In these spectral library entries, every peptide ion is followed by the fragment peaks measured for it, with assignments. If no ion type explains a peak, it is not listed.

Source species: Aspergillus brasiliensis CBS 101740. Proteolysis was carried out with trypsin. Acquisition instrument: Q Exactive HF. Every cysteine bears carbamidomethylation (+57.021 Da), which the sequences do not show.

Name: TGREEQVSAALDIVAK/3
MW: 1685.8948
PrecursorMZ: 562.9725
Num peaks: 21
129.102 100 y1-H2O+
130.087 31 y1-NH3+
131.081 26 a2+
141.065 22 b2-H2O+
147.113 35 y1+
159.076 46 b2+
187.107 18 internal VS
201.123 33 y2-NH3+
218.150 29 y2+
229.119 18 internal LD
317.219 26 y3+
342.157 19 b6-H2O++
342.654 23 b6-NH3++
351.164 35 b6++
430.297 24 y4+
444.218 22 b4+
573.264 39 b5+
658.411 45 y6+
701.321 99 b6+
729.446 46 y7+
887.514 61 y9+
Confidence in the match: 0.99